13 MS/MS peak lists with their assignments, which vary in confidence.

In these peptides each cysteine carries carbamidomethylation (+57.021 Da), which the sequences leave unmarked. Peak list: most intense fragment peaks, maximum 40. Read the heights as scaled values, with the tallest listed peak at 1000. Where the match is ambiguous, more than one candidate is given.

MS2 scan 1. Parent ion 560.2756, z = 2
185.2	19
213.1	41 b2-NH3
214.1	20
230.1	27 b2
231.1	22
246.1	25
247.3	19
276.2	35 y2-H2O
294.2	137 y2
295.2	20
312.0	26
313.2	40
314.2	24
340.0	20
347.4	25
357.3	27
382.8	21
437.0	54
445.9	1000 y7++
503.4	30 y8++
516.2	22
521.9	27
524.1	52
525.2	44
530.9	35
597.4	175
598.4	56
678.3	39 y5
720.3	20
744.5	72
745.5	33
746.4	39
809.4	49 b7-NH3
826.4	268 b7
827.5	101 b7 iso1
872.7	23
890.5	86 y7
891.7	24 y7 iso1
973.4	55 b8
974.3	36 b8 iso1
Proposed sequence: NN[Deamidated]PDRVEFK (90%); or N[Deamidated]NPDRVEFK (10%)
The peaks do not settle the modification site.
Matched intensity: 67%
Source protein: Large ribosomal subunit protein bL33A (rpmGA, P56849)
Residues: 25-33
Order not fixed by the main ion series: P3-D4, R5-E7

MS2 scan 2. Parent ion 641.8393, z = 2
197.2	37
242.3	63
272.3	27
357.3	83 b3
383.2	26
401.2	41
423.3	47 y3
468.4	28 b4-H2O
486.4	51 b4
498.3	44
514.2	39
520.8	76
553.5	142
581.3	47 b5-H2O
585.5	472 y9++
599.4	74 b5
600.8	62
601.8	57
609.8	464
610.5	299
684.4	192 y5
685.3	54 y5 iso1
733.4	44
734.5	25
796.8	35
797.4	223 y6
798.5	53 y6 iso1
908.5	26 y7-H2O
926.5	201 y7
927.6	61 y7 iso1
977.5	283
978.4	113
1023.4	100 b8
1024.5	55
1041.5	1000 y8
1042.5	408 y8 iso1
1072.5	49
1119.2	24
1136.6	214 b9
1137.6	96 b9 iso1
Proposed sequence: IKN[Deamidated]EINM[Oxidation]YIK (99%)
Matched intensity: 63%
Source protein: DNA integrity scanning protein DisA (disA, P37573)
Residues: 204-213
Order not fixed by the main ion series: N6-M7

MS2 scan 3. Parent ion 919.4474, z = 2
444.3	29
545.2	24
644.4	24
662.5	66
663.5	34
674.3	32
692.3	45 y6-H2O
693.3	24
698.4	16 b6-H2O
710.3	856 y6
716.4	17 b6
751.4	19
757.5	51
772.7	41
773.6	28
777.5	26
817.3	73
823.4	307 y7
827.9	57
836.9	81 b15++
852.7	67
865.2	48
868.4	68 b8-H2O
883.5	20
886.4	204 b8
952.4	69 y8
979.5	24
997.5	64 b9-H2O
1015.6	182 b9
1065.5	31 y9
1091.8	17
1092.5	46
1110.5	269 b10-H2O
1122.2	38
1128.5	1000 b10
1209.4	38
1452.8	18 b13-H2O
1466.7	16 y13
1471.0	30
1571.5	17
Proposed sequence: EIEKESGLEIPNMTTF (99%)
Matched intensity: 79%
Source protein: Repressor Rok (rok, O34857)
Residues: 143-158
Order not fixed by the main ion series: E1-E3, K4-S6, P11-T15

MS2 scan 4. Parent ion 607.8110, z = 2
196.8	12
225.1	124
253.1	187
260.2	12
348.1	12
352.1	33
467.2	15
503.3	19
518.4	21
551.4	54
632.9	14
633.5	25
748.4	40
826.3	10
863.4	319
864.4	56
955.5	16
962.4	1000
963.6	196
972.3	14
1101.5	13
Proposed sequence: unknown

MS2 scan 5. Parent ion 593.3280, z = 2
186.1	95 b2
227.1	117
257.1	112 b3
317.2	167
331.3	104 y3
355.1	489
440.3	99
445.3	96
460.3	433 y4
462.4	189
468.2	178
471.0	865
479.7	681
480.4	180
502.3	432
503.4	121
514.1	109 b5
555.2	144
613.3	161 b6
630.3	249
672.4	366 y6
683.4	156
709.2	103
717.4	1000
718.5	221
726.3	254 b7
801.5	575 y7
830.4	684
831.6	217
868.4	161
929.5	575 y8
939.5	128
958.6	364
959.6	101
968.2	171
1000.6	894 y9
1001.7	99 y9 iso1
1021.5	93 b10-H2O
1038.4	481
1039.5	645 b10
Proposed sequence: GQAQQ[Deamidated]VIELAK (95%)
Matched intensity: 37%
Source protein: Putative TrmH family tRNA/rRNA methyltransferase YacO (yacO, Q06753)
Residues: 36-46
Order not fixed by the main ion series: G1-Q2, L9-A10

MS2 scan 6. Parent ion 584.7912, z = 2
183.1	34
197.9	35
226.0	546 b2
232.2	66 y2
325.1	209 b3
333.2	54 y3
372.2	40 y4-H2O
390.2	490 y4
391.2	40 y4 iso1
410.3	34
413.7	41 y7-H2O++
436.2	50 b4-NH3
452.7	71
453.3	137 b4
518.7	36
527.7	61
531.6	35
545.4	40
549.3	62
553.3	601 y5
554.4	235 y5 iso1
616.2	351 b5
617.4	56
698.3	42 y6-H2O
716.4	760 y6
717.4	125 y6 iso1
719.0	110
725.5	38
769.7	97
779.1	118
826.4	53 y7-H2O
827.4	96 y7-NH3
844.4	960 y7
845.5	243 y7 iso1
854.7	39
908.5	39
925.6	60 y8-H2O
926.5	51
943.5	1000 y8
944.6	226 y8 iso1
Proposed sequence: [Delta:H(2)C(2)]-AQVQYYGTGR (65%)

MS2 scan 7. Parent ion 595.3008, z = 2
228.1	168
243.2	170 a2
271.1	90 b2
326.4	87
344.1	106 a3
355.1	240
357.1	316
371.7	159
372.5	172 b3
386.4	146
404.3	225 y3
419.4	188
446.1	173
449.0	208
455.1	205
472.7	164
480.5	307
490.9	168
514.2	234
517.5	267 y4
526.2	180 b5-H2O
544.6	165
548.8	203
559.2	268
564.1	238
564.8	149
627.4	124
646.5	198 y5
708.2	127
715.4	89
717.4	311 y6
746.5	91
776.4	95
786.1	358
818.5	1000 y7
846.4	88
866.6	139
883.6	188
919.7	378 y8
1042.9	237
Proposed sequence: [Acetyl]-DLTTAEIEQK (90%)
Matched intensity: 37%
Source protein: Large ribosomal subunit protein uL29 (rpmC, P12873)
Residues: 8-17
Order not fixed by the main ion series: D1-L2, E8-K10

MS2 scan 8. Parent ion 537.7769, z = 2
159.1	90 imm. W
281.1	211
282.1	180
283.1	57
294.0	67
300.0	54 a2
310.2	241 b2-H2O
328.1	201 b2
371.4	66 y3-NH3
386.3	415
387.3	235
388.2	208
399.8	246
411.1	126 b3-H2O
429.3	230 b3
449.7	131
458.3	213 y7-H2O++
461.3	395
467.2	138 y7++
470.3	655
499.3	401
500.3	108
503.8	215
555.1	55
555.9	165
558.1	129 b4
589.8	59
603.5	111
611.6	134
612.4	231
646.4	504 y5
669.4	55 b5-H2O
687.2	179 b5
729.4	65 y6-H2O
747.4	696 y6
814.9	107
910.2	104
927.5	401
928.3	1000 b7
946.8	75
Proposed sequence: [Formyl]-IWTEEQIK (90%)
Matched intensity: 45%
Source protein: Replication initiation factor RepA (repA, Q84BM6)
Residues: 47-54
Order not fixed by the main ion series: Q6-I7

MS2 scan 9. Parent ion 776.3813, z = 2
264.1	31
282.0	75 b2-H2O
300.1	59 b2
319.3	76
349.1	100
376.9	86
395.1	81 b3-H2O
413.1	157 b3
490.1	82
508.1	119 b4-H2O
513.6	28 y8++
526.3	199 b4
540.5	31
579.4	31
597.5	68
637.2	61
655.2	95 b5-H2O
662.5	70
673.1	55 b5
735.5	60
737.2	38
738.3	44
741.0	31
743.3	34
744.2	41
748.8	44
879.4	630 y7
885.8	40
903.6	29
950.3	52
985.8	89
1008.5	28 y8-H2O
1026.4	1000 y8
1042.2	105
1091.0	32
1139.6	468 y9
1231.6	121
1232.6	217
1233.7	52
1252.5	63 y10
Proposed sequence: [Acetyl]-EQLIFPEIDYDK (30%)

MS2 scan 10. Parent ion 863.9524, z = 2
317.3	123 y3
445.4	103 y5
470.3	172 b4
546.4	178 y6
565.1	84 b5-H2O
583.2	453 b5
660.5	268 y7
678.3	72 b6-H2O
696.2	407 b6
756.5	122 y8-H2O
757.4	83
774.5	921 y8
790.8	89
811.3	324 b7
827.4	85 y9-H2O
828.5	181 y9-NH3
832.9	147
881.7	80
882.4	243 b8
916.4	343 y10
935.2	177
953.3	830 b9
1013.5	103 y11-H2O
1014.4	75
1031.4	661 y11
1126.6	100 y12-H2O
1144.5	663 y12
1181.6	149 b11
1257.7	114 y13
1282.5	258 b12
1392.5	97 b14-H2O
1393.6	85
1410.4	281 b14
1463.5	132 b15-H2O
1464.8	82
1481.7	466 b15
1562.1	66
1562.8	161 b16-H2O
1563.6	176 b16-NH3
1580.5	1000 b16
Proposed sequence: [Acetyl]-LANEILDAANNTGAAVK (90%)
Matched intensity: 91%
Source protein: Small ribosomal subunit protein uS7 (rpsG, P21469)
Residues: 120-136
Order not fixed by the main ion series: L1-E4, G13-A14

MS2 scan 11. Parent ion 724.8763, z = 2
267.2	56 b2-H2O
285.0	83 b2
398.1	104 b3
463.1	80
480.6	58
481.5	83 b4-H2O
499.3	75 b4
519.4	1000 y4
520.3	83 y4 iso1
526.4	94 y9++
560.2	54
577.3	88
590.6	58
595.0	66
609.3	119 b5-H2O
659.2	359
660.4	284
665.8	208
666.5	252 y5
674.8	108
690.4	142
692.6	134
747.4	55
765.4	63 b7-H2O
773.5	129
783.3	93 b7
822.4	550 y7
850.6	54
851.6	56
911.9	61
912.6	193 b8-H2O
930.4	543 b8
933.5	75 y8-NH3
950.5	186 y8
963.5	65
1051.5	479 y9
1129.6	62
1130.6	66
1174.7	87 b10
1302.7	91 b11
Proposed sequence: [Acetyl]-ELLTQVGM[Oxidation]PFQK (75%)

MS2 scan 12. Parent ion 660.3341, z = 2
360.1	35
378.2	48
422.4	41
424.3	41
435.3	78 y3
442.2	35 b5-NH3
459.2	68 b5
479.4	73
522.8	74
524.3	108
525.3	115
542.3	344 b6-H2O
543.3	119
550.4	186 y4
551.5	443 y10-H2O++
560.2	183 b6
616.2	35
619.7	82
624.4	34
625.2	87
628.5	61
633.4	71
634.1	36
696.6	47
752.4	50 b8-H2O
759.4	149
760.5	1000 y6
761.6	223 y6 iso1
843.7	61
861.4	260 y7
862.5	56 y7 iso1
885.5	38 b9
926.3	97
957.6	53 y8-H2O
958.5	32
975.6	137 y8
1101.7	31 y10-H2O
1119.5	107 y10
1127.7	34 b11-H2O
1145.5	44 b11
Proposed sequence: SLGSNTPIN[Deamidated]M[Oxidation]IR (99%)
Matched intensity: 70%
Source protein: Small ribosomal subunit protein uS5 (rpsE, P21467)
Residues: 127-138
Order not fixed by the main ion series: S1-L2, G3-S4, P7-I8, M10-I11

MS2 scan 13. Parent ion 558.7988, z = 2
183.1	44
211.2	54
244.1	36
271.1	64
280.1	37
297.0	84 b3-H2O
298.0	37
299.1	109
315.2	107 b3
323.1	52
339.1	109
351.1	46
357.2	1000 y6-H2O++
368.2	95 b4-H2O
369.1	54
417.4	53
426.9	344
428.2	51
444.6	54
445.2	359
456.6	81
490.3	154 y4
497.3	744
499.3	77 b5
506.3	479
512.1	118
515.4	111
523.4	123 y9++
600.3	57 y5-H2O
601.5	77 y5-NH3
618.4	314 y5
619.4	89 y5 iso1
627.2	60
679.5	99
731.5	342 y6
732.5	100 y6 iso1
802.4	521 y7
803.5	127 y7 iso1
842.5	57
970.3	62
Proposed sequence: AN[Deamidated]QAIQTLEK (80%); or ANQ[Deamidated]AIQTLEK (20%)
The peaks do not settle the modification site.
Source protein: DNA integrity scanning protein DisA (disA, P37573)
Residues: 156-165

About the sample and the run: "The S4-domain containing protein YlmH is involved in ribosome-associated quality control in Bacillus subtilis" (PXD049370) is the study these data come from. The biological source of the sample is Bacillus subtilis subsp. subtilis str. 168. Proteolysis: trypsin. The spectra were recorded on Q Exactive Plus. Fragments were measured at unit resolution, so match them within 0.5 m/z.